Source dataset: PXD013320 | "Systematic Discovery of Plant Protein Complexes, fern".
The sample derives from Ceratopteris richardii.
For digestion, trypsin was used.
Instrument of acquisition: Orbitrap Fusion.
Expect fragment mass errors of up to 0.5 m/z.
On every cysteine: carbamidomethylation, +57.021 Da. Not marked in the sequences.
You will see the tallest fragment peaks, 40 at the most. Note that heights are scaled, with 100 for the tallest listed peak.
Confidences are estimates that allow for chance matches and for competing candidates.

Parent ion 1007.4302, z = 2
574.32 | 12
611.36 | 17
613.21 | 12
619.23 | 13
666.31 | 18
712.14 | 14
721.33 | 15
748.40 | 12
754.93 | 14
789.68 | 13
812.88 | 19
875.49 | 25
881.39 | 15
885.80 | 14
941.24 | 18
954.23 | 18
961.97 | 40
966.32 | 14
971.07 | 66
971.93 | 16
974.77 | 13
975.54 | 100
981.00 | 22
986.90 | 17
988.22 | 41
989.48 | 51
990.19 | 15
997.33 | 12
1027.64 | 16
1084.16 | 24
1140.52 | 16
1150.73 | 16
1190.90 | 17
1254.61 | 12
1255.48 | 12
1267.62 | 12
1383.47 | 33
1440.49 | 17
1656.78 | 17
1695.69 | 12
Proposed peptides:
- PFISEGEDLM(ox)MENADSGR, probability 0.55
- PFISEGEDLMM(ox)ENADSGR, probability 0.40
Neutral mass: 2012.846 Da
Peak annotations for the first candidate:
y6: 619.23
y7 +E: 748.40
y11: 1254.61
y12 +E: 1383.47
y13 +G: 1440.49
y15 +SE: 1656.78
b5: 574.32
b8 +GED: 875.49
b9 +L: 988.22
b15: 1695.69
b6-H2O: 613.21